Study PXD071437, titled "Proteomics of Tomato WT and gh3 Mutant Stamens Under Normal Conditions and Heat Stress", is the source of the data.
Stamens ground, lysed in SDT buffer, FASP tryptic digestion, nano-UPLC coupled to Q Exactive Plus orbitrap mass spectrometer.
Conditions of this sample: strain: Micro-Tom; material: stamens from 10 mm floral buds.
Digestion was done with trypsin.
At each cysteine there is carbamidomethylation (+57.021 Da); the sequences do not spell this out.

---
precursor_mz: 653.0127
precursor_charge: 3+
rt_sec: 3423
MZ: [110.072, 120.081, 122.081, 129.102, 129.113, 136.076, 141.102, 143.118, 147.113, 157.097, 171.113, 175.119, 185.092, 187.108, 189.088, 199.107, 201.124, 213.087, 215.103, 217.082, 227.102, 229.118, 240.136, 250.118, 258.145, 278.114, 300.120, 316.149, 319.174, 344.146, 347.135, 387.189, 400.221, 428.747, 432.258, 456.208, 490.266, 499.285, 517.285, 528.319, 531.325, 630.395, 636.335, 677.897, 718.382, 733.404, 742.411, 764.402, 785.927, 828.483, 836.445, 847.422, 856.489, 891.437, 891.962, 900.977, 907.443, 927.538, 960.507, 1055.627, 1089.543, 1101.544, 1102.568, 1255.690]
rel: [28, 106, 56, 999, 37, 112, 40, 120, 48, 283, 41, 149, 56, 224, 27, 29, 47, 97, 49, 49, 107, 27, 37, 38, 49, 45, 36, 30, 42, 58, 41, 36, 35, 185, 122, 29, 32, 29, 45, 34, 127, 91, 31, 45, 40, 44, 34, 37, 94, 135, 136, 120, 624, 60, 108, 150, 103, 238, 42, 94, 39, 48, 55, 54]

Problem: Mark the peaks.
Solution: y1 +R = 175.119, y3 +GS = 319.174, y4 +I = 432.258, y5 +V = 531.325, y6 +V = 630.395, y8 +PE = 856.489, y8(2+) = 428.747, y9 +A = 927.538, y10 +K = 1055.627, y10(2+) = 528.319, y12 +AE = 1255.690, y13(2+) +V = 677.897, y14(2+) +E = 742.411, y15(2+) +S = 785.927, y16(2+) +T = 836.445, y17(2+) +E = 900.977, b2 +GV = 157.097, b4 +ET = 387.189, b11 = 1101.544, b18(2+) = 891.962, y14-18(2+) = 733.404, b5-18 = 456.208, a2 = 129.102, a3 = 258.145, internal VA-28 = 143.118, internal VA = 171.113, internal TS = 189.088, internal PE-28 = 199.107, internal VE-28 = 201.124, internal SE = 217.082, internal PE = 227.102, internal VE = 229.118, internal SEV = 316.149, internal AEKA = 400.221, imm R = 129.113

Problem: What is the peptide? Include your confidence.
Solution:
1) GVETSEVAEKAPEVVIGSR (confident)

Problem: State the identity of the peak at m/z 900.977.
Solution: The ion observed at m/z 900.977 is y17(2+). It represents the last 17 residues (ETSEVAEKAPEVVIGSR), charge 2+.

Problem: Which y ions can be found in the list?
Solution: y1, y3, y4, y5, y6, y8, y9, y10, y12, y13, y14, y15, y16 and y17.